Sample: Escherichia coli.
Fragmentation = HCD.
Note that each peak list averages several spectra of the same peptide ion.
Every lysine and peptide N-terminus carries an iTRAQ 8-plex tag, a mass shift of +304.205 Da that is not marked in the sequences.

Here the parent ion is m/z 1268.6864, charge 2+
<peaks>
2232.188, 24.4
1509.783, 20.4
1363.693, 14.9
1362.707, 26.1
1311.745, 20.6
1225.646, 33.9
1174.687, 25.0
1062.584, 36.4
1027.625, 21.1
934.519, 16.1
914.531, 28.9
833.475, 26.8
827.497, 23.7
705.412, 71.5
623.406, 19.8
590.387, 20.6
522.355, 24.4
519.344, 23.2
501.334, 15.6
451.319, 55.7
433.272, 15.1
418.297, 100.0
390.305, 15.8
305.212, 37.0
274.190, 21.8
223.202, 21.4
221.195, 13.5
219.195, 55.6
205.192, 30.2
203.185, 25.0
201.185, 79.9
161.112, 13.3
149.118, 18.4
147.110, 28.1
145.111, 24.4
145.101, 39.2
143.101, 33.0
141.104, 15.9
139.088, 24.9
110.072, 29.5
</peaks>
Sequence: LTADQTQYHFLSGFTAK (almost certain)
Modifications: only the fixed ones | Theoretical neutral mass: 2535.3583 Da | Protein: Phosphoenolpyruvate carboxykinase (ATP) (pckA, P22259) | Position in protein: 374-390 | Protein's organism: Escherichia coli
Peak annotations:
ion	m/z
imm. H	110.072
intact tag	305.212
a1	390.305
b1	418.297
y1	451.319
b2-18	501.334
b2	519.344
y2	522.355
b3	590.387
y3	623.406
b4	705.412
y5	827.497
b5	833.475
y6	914.531
b6	934.519
y7	1027.625
b7	1062.584
y8	1174.687
b8	1225.646
y9	1311.745
b9	1362.707
b9 M+1	1363.693
b10	1509.783